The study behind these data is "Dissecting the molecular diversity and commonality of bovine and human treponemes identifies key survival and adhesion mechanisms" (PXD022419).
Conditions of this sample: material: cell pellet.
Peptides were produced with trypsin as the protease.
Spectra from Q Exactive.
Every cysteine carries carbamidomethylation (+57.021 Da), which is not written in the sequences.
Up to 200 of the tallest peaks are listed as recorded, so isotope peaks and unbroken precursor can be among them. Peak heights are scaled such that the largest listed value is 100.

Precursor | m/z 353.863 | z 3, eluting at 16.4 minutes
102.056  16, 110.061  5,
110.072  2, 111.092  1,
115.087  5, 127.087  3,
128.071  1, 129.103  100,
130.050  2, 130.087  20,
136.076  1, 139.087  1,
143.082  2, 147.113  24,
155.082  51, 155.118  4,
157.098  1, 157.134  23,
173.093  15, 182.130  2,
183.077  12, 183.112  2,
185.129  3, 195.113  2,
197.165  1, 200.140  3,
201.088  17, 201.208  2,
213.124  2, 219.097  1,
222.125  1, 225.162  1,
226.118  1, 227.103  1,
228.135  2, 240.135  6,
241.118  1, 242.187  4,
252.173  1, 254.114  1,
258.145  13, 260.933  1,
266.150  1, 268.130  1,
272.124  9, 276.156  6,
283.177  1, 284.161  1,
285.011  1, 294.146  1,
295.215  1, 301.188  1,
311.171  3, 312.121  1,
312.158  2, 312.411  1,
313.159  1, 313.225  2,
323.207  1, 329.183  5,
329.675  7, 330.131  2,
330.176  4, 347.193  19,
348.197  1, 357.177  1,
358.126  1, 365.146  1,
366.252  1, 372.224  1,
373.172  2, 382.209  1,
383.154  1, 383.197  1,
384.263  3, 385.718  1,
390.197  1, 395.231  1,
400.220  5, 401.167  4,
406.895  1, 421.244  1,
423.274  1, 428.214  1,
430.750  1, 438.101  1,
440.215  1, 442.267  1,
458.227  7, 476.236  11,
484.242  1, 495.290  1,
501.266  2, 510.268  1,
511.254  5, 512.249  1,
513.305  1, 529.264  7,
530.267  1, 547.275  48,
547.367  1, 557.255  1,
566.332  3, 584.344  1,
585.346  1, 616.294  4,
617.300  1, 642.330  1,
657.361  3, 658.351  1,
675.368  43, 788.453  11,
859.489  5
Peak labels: a1 (102.056); AA-CO internal (115.087); y1-H2O (129.103); y1-NH3 (130.087); AA internal (143.082); y1 (147.113); AL-CO internal (157.134); a2 (173.093); b2-H2O (183.077); AL internal (185.129); KA internal (200.140); b2 (201.088); LK internal (242.187); b3-H2O (254.114); y2-H2O (258.145); b3 (272.124); y2 (276.156); b6-NH3^2 (284.161); EAE-H2O internal (312.121); ALK internal (313.225); y3-H2O (329.183); y6-NH3^2 (329.675); EAE internal (330.131); y6-NH3^2 isotope (330.176); y3 (347.193); y3 isotope (348.197); AALK internal (384.263); KAEA internal (400.220); AEAE internal (401.167); y8-H2O^2 (421.244); LKAE internal (442.267); y4-H2O (458.227); y4 (476.236); b5-H2O (495.290); b5 (513.305); y5-H2O (529.264); y5-H2O isotope (530.267); y5 (547.275); b6-H2O (566.332); b6 (584.344); b6 isotope (585.346); y6-H2O (657.361); y6 (675.368); y7 (788.453); y8 (859.489)
Assignment: EAALKAEAEK (confidence 99%)
Mods: none
Chemical formula: C45H78N12O17
Bonds covered: 8 of 9
From protein: Ion-translocating oxidoreductase complex subunit E (rnfE, A0AA87NNU9)
Neutral mass: 1058.567 Da
Order not fixed by the main ion series: E1-A2